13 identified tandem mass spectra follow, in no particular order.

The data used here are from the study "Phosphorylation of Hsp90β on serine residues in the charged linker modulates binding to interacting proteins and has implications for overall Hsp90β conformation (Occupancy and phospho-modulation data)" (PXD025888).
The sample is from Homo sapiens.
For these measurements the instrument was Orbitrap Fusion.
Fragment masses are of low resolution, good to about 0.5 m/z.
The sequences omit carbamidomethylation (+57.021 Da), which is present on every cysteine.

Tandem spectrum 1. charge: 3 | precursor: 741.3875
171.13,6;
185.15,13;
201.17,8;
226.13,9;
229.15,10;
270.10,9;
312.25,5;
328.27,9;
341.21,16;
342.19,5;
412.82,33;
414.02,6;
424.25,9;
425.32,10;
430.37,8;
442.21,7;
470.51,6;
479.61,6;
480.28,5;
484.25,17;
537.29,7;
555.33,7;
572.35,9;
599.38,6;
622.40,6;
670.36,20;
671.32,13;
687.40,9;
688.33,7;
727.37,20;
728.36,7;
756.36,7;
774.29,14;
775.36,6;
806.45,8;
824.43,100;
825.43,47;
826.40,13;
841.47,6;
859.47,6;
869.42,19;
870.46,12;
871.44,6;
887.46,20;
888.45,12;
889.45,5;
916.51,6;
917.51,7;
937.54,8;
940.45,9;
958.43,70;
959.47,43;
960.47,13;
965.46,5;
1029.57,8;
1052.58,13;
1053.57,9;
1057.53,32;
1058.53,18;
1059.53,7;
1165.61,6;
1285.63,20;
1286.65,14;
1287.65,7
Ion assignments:
484.25 → y4+
599.38 → y5+ +D
670.36 → y6+ +A
727.37 → y7+ +G
824.43 → y8+ +P
412.82 → y8++
937.54 → y9+ +I
1052.58 → y10+ +D
1165.61 → y11+ +I
425.32 → b4+
572.35 → b5+ +F
687.40 → b6+ +D
774.29 → b7+ +S
887.46 → b8+ +L
958.43 → b9+ +A
1057.53 → b10+ +V
1285.63 → b12+ +ID
806.45 → y8-H2O+
756.36 → b7-H2O+
869.42 → b8-H2O+
940.45 → b9-H2O+
859.47 → a8+
270.10 → y2+ or b3-H2O+
728.36 → y7+ M+1
775.36 → b7+ M+1
825.43 → y8+ M+1
870.46 → b8-H2O+ M+1
888.45 → b8+ M+1
959.47 → b9+ M+1
1053.57 → y10+ M+1
1058.53 → b10+ M+1
1286.65 → b12+ M+1
Call: SVTHFDSLAVIDIPGADTLDK(+8.01)
Confidence in the match: confident
Organism: Homo sapiens

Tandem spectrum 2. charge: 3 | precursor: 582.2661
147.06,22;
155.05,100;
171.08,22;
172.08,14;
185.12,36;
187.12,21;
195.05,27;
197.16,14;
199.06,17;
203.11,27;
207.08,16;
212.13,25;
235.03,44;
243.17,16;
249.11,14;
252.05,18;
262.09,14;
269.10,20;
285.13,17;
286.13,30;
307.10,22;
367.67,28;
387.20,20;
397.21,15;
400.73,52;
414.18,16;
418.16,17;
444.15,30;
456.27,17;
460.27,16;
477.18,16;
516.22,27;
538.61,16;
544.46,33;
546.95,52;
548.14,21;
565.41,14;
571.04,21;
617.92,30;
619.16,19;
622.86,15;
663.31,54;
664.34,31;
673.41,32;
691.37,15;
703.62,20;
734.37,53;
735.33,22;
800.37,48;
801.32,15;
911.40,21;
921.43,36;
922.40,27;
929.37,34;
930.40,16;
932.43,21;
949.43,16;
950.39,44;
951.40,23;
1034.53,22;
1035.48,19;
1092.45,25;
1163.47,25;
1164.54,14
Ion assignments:
155.05 → y1+ +K(+8.01)
286.13 → y2+ +M
387.20 → y3+ +T
516.22 → y4+ +E
663.31 → y5+ +F
800.37 → y6+ +H
400.73 → y6++
929.37 → y7+ +E
1092.45 → y8+ +Y
546.95 → y8++
1163.47 → y9+ +A
617.92 → y10++ +A
544.46 → y14+++
212.13 → b2+ +NP
269.10 → b3+ +G
911.40 → y7-H2O+
195.05 → b2-NH3+
252.05 → b3-NH3+
801.32 → y6+ M+1
930.40 → y7+ M+1
1164.54 → y9+ M+1
Call: NPGNQAAYEHFETMK(+8.01)
Confidence in the match: confident
Organism: Homo sapiens

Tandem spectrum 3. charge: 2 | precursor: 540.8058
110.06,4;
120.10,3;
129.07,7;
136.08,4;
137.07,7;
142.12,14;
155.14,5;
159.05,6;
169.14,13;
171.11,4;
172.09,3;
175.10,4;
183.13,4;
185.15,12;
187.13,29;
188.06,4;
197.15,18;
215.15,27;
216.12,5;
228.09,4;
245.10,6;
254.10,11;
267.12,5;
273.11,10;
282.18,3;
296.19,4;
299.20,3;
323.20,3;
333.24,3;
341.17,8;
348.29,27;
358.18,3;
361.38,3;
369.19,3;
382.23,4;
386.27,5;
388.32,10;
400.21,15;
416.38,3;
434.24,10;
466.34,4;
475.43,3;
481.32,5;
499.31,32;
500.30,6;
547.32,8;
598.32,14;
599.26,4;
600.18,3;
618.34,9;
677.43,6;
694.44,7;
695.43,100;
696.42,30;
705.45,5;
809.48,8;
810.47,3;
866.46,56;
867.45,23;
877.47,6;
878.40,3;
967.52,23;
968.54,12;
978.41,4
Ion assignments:
185.15 → y1+ +R(+10.01)
299.20 → y2+ +N
400.21 → y3+ +T
499.31 → y4+ +V
598.32 → y5+ +V
695.43 → y6+ +P
348.29 → y6++
809.48 → y7+ +N
866.46 → y8+ +G
967.52 → y9+ +T
215.15 → b2+ +IT
386.27 → b4+ +GN
282.18 → y2-NH3+
382.23 → y3-H2O+
481.32 → y4-H2O+
677.43 → y6-H2O+
197.15 → b2-H2O+
254.10 → b3-H2O+
369.19 → b4-NH3+
187.13 → a2+
358.18 → a4+
500.30 → y4+ M+1
599.26 → y5+ M+1
696.42 → y6+ M+1
810.47 → y7+ M+1
867.45 → y8+ M+1
968.54 → y9+ M+1
Call: ITGNPVVTNR(+10.01)
Confidence in the match: confident
Organism: Homo sapiens

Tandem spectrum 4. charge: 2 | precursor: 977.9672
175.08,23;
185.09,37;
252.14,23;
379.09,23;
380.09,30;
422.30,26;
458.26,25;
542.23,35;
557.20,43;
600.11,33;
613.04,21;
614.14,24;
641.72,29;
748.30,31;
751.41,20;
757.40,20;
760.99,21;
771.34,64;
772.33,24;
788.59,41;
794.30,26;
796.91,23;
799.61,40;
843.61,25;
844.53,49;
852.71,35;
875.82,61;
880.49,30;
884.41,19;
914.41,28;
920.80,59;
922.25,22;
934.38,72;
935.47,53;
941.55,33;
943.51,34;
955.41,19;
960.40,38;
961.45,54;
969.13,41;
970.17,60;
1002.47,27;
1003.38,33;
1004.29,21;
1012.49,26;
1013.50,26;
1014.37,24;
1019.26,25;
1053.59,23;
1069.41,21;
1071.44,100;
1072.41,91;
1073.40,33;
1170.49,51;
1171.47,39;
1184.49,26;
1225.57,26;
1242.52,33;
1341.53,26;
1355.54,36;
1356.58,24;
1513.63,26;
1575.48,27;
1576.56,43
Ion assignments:
185.09 → y1+ +R(+10.01)
379.09 → y3+ +GH
542.23 → y4+ +Y
771.34 → y7+ +SAA
934.38 → y8+ +Y
1071.44 → y9+ +H
1170.49 → y10+ +V
1355.54 → y12+ +NA
788.59 → y14++ +GY
252.14 → b2+ +DK(+8.01)
380.09 → b3+ +Q
600.11 → b5+ +GY
884.41 → b8+ +NAV
1184.49 → b10+ +HY
1576.56 → b14+
757.40 → a7+
969.13 → prec-H2O++
772.33 → y7+ M+1
935.47 → y8+ M+1
1171.47 → y10+ M+1
1356.58 → y12+ M+1
Call: DK(+8.01)QGYNAVHYSAAYGHR(+10.01)
Confidence in the match: confident
Organism: Homo sapiens

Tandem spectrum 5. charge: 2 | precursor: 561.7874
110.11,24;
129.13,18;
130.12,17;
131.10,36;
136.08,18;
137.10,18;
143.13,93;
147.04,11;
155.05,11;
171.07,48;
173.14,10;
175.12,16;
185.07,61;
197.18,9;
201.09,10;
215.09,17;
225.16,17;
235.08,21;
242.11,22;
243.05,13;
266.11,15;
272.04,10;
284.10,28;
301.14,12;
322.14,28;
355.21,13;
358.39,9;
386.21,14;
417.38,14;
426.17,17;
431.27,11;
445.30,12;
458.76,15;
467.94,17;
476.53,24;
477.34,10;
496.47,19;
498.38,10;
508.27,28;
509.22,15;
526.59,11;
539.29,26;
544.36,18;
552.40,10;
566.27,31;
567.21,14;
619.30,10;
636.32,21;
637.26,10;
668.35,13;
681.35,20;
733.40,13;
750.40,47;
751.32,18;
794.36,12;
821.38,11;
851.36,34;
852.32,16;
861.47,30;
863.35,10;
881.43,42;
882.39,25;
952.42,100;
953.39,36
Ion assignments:
185.07 → y1+ +R(+10.01)
322.14 → y2+ +H
508.27 → y3+ +W
636.32 → y4+ +Q
750.40 → y5+ +N
851.36 → y6+ +T
426.17 → y6++
952.42 → y7+ +T
171.07 → b2+ +AV
272.04 → b3+ +T
619.30 → y4-NH3+
355.21 → b4-H2O+
143.13 → a2+
110.11 → Imm-H
637.26 → y4+ M+1
751.32 → y5+ M+1
852.32 → y6+ M+1
953.39 → y7+ M+1
Call: AVTTNQWHR(+10.01)
Confidence in the match: confident
Organism: Homo sapiens

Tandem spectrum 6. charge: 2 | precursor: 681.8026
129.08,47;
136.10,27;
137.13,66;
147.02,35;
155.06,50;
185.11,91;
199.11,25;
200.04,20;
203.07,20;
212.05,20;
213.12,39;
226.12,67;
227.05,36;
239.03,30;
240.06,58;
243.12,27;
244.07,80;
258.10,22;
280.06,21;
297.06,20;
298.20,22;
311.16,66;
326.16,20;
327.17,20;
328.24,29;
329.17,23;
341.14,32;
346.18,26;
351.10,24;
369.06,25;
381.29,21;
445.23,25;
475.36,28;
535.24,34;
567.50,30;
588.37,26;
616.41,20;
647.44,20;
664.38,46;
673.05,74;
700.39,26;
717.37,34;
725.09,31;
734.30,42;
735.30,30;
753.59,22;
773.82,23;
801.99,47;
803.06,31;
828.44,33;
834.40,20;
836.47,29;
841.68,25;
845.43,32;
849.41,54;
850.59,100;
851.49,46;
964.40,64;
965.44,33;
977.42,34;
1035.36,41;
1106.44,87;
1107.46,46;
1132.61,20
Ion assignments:
185.11 → y1+ +R(+10.01)
298.20 → y2+ +L
445.23 → y3+ +F
734.30 → y5+ +CE
849.41 → y6+ +D
964.40 → y7+ +D
1035.36 → y8+ +A
1106.44 → y9+ +A
328.24 → b3+ +QQA
239.03 → b2-H2O+
240.06 → b2-NH3+
381.29 → b4-H2O+
673.05 → prec-H2O++
965.44 → y7+ M+1
1107.46 → y9+ M+1
Call: QQAADDCEFLR(+10.01)
Confidence in the match: confident
Organism: Homo sapiens

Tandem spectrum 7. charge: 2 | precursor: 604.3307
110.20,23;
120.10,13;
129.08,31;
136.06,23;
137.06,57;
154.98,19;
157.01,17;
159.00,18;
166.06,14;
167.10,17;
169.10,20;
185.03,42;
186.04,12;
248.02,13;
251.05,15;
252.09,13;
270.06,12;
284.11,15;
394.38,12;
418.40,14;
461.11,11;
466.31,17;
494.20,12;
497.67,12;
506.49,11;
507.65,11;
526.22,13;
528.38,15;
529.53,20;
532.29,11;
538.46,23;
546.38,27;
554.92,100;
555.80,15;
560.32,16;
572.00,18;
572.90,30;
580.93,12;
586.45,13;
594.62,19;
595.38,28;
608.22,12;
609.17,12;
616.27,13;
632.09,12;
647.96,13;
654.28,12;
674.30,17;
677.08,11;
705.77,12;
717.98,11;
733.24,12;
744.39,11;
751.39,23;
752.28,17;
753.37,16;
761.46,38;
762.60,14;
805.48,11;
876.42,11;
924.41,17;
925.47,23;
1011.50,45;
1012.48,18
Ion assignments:
154.98 → y1+ +K(+8.01)
418.40 → y3+ +R(+10.01)P
546.38 → y5+ +GA
674.30 → y6+ +Q
761.46 → y7+ +S
924.41 → y8+ +Y
1011.50 → y9+ +S
506.49 → y9++
554.92 → y10++ +P
284.11 → b3+ +VPS
137.06 → y1-H2O+
744.39 → y7-NH3+
169.10 → a2+
595.38 → prec-H2O++
136.06 → Imm-Y
762.60 → y7+ M+1
1012.48 → y9+ M+1
Call: VPSYSQGAR(+10.01)PK(+8.01)
Confidence in the match: confident
Organism: Homo sapiens

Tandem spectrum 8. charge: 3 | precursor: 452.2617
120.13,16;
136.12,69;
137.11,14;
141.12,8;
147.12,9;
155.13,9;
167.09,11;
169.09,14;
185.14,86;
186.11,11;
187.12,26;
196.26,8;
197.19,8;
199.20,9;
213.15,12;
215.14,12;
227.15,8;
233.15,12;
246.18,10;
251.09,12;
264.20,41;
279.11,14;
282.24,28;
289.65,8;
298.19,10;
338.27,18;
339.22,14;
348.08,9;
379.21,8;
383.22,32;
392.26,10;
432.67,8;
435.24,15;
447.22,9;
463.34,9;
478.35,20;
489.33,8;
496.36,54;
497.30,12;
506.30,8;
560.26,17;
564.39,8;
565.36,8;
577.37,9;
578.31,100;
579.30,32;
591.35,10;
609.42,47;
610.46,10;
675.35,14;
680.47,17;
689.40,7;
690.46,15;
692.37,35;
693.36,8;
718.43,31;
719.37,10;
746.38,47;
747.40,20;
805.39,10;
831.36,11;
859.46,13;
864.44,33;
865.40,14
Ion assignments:
185.14 → y1+ +R(+10.01)
282.24 → y2+ +P
383.22 → y3+ +T
496.36 → y4+ +L
609.42 → y5+ +L
680.47 → y6+ +A
264.20 → b2+ +R(+10.01)P
392.26 → b3+ +Q
463.34 → b4+ +A
578.31 → b5+ +D
289.65 → b5++
675.35 → b6+ +P
338.27 → b6++
746.38 → b7+ +A
859.46 → b8+ +L
167.09 → y1-H2O+
591.35 → y5-H2O+
246.18 → b2-H2O+
560.26 → b5-H2O+
497.30 → y4+ M+1
579.30 → b5+ M+1
610.46 → y5+ M+1
747.40 → b7+ M+1
Call: R(+10.01)PQADPALLTPR(+10.01)
Confidence in the match: confident
Organism: Homo sapiens

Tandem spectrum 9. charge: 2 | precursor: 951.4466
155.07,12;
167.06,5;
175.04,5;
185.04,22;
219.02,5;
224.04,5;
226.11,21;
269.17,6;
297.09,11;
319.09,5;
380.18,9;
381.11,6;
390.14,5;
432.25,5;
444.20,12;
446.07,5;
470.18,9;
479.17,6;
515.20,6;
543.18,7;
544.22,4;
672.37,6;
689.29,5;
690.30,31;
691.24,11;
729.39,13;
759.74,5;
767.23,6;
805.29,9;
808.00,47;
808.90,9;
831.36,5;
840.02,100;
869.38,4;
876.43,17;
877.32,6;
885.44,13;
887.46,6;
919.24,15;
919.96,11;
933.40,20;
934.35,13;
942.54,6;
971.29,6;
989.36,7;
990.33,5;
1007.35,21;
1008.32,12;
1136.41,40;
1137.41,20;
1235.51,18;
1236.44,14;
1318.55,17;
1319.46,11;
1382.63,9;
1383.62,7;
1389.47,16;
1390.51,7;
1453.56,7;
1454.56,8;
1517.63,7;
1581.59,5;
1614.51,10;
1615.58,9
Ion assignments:
185.04 → y1+ +R(+10.01)
470.18 → y4+ +AVD
690.30 → y6+ +GY
805.29 → y7+ +D
876.43 → y8+ +A
1007.35 → y9+ +M
1136.41 → y10+ +E
1235.51 → y11+ +V
1382.63 → y12+ +M(+15.99)
1453.56 → y13+ +A
1581.59 → y15+ +GA
840.02 → y16++ +P
224.04 → b2+ +SK(+8.01)
167.06 → y1-H2O+
672.37 → y6-H2O+
989.36 → y9-H2O+
432.25 → b5-NH3+
942.54 → prec-H2O++
691.24 → y6+ M+1
1008.32 → y9+ M+1
1137.41 → y10+ M+1
1236.44 → y11+ M+1
1383.62 → y12+ M+1
1454.56 → y13+ M+1
Call: SK(+8.01)PGAAM(+15.99)VEMADGYAVDR(+10.01)
Confidence in the match: confident
Organism: Homo sapiens

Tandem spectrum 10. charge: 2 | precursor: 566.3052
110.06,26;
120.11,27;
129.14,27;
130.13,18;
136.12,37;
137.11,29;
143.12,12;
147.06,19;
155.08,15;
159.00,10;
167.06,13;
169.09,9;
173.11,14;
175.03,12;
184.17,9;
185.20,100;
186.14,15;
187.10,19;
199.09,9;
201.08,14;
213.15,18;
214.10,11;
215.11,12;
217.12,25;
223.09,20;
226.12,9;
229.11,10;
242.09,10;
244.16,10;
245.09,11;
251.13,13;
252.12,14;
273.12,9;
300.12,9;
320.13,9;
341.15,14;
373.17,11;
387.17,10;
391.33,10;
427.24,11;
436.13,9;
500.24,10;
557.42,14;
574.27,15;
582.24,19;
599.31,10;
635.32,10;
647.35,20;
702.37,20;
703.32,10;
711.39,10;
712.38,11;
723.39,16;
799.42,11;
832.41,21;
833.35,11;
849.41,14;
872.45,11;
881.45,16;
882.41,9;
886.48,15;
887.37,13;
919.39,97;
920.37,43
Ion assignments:
387.17 → y3+ +SDR(+10.01)
500.24 → y4+ +L
647.35 → y5+ +F
919.39 → y8+ +SGQ
213.15 → b2+ +VI
167.06 → y1-H2O+
185.20 → a2+ or y1+
300.12 → y2+ or b3+
832.41 → y7+ or b8+
557.42 → prec-H2O++
120.11 → Imm-F
920.37 → y8+ M+1
Call: VISGQFLSDR(+10.01)
Confidence in the match: confident
Organism: Homo sapiens

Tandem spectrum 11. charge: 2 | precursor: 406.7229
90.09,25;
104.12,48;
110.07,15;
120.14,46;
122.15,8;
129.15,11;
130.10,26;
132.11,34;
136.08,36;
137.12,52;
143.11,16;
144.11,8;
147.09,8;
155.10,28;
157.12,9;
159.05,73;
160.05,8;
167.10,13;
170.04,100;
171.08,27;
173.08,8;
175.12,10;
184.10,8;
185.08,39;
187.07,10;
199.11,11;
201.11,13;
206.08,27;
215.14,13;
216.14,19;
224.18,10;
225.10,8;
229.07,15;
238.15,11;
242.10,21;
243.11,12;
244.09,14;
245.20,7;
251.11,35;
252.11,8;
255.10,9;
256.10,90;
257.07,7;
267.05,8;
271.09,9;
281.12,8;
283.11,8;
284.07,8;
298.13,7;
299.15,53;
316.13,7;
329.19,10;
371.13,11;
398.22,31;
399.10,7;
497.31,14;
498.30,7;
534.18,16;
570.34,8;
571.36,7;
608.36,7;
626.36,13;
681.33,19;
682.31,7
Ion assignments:
155.10 → y1+ +K(+8.01)
242.10 → y2+ +S
299.15 → y3+ +G
398.22 → y4+ +V
497.31 → y5+ +V
626.36 → y6+ +E
316.13 → b2+ +WE
137.12 → y1-H2O+
281.12 → y3-H2O+
608.36 → y6-H2O+
298.13 → b2-H2O+
399.10 → y4+ M+1
Call: WEVVGSK(+8.01)
Confidence in the match: confident
Organism: Homo sapiens

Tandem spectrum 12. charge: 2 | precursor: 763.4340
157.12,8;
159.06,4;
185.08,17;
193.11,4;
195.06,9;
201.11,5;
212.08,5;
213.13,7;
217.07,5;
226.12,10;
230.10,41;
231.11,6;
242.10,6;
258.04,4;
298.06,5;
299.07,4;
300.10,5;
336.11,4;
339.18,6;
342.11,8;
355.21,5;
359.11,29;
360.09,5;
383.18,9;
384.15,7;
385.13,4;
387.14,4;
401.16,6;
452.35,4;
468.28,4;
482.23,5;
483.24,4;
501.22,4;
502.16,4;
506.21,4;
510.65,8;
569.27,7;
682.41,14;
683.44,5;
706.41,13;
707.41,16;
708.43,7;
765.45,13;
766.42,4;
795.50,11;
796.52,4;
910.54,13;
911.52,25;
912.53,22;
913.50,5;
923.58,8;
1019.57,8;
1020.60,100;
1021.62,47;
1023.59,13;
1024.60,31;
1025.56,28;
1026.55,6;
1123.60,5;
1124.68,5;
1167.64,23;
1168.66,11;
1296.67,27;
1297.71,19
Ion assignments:
185.08 → y1+ +R(+10.01)
242.10 → y2+ +G
355.21 → y3+ +I
468.28 → y4+ +L
569.27 → y5+ +T
682.41 → y6+ +L
795.50 → y7+ +I
923.58 → y8+ +Q
1020.60 → y9+ +P
1167.64 → y10+ +F
1296.67 → y11+ +E
230.10 → b2+ +TQ
359.11 → b3+ +E
506.21 → b4+ +F
212.08 → b2-H2O+
213.13 → b2-NH3+
342.11 → b3-NH3+
360.09 → b3+ M+1
683.44 → y6+ M+1
796.52 → y7+ M+1
1021.62 → y9+ M+1
1168.66 → y10+ M+1
1297.71 → y11+ M+1
Call: TQEFPQILTLIGR(+10.01)
Confidence in the match: confident
Organism: Homo sapiens

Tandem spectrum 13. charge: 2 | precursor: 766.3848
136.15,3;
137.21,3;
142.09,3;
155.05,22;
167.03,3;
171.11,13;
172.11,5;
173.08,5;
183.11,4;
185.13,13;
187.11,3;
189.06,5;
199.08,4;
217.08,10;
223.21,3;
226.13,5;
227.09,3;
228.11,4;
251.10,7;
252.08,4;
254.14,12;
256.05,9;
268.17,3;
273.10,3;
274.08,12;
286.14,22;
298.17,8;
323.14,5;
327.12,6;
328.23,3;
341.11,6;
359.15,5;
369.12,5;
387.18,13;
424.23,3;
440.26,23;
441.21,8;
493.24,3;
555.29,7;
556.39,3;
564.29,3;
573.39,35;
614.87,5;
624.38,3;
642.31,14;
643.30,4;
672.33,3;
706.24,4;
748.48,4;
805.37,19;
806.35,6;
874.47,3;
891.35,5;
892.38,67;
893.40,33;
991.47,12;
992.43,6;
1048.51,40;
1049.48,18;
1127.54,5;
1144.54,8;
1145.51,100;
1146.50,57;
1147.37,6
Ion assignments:
185.13 → y1+ +R(+10.01)
256.05 → y2+ +A
327.12 → y3+ +A
440.26 → y4+ +I
555.29 → y5+ +D
642.31 → y6+ +S
805.37 → y7+ +Y
892.38 → y8+ +S
991.47 → y9+ +V
1048.51 → y10+ +G
1145.51 → y11+ +P
573.39 → y11++
171.11 → b2+ +LG
286.14 → b3+ +D
387.18 → b4+ +T
167.03 → y1-H2O+
874.47 → y8-H2O+
1127.54 → y11-H2O+
268.17 → b3-H2O+
369.12 → b4-H2O+
359.15 → a4+
136.15 → Imm-Y
441.21 → y4+ M+1
556.39 → y5+ M+1
643.30 → y6+ M+1
806.35 → y7+ M+1
893.40 → y8+ M+1
992.43 → y9+ M+1
1049.48 → y10+ M+1
1146.50 → y11+ M+1
Call: LGDTPGVSYSDIAAR(+10.01)
Confidence in the match: confident
Organism: Homo sapiens